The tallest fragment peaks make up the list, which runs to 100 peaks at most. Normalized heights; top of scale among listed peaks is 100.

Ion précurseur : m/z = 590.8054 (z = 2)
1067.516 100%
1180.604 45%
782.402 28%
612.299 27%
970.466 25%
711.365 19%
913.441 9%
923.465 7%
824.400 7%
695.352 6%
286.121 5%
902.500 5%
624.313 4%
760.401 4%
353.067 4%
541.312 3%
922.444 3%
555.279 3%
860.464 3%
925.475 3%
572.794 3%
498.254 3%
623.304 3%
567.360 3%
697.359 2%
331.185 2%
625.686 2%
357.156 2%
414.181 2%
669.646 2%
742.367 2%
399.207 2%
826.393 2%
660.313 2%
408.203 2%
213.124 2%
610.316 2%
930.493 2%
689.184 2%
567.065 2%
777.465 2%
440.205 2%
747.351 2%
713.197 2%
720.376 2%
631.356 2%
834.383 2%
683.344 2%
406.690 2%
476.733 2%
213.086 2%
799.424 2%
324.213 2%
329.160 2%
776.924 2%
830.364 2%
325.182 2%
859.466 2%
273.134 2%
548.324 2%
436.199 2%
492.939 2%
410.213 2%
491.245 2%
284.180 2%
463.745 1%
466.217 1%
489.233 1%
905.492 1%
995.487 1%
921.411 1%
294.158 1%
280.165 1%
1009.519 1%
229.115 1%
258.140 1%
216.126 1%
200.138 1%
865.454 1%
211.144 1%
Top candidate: LPGMAVGFSSSK - 99%
Formula: C52H85N13O16S
Calculated mass: 1179.5958 Da
Precursor mass error: +0.4 ppm
Bond coverage: 8 of 11
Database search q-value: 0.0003
Protein match: Spermidine synthase (Srm, Q64674)
Position in protein: 137-148
Observed mass: 1179.596 Da
Fragment ions: y4 408.203, y5 555.279, y6 612.299, y7 711.365, y8 782.402, y9 913.441, y10 970.466, y11 1067.516, b2 211.144, b4 399.207, y10-H2O²⁺ 476.733, parent 1180.604, int(PGM) 286.121, int(PGMA) 357.156

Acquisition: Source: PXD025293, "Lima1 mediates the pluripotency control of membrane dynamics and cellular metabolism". Taxonomy: Mus musculus. Sample details: treatment: proximity-dependent biotinylation of Lima1 interactors; extract: anti-biotin antibody enrichment of biotinylated peptides. Cleavage enzyme: trypsin. Acquisition was done on timsTOF Pro. Multiply charged fragments may be listed at their singly charged m/z, since the data were charge-deconvoluted.